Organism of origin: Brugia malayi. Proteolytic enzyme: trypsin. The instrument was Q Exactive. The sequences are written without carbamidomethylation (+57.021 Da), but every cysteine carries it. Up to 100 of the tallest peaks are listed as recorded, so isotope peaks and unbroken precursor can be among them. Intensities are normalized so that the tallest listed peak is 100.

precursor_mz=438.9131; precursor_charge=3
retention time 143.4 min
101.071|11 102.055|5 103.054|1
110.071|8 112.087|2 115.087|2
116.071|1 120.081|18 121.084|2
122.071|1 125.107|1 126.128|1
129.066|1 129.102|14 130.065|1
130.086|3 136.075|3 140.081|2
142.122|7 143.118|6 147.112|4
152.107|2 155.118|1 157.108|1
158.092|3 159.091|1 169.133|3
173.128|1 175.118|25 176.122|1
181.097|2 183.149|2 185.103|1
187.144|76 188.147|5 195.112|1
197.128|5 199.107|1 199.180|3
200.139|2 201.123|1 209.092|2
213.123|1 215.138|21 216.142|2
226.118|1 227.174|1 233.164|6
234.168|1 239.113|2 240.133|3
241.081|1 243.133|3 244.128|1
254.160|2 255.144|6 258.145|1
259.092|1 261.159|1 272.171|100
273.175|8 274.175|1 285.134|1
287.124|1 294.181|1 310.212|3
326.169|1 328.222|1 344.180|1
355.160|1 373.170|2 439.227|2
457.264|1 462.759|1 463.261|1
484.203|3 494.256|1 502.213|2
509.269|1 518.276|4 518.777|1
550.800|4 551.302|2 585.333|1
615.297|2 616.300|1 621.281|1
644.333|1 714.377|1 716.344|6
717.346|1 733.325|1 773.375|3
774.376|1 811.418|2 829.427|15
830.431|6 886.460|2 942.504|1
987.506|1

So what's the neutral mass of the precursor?
From (m/z − 1.00728) × 3 we get 1313.717 Da.

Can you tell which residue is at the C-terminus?
It is arginine (R).

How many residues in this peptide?
It has 11 residues.

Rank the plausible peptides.
TLLTLEEKDPR (prob. 0.99)

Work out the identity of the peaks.
175.118 (y1), 272.171 (y2), 644.333 (y5), 773.375 (y6), 886.460 (y7), 987.506 (y8), 494.256 (y8(2+)), 550.800 (y9(2+)), 215.138 (b2), 328.222 (b3), 157.108 (y1-18), 158.092 (y1-17), 254.160 (y2-18), 255.144 (y2-17), 197.128 (b2-18), 310.212 (b3-18), 187.144 (a2), 199.180 (int. LL-28), 227.174 (int. LL), 240.133 (int. EK-18), 241.081 (int. EE-18), 243.133 (int. LE), 244.128 (int. KD), 258.145 (int. EK), 259.092 (int. EE), 326.169 (int. TLE-18), 344.180 (int. TLE), 355.160 (int. EKD-18), 373.170 (int. EKD), 457.264 (int. LTLE), 502.213 (int. EEKD), 102.055 (imm E), 112.087 (imm R-17), 176.122 (y1+i), 188.147 (a2+i), 216.142 (b2+i), 273.175 (y2+i), 274.175 (y2+2i), 551.302 (y9(2+)+i), 774.376 (y6+i)

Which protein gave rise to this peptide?
Small ribosomal subunit protein uS4 (bma-rps-9, A0A0K0J025), residues 58 to 68.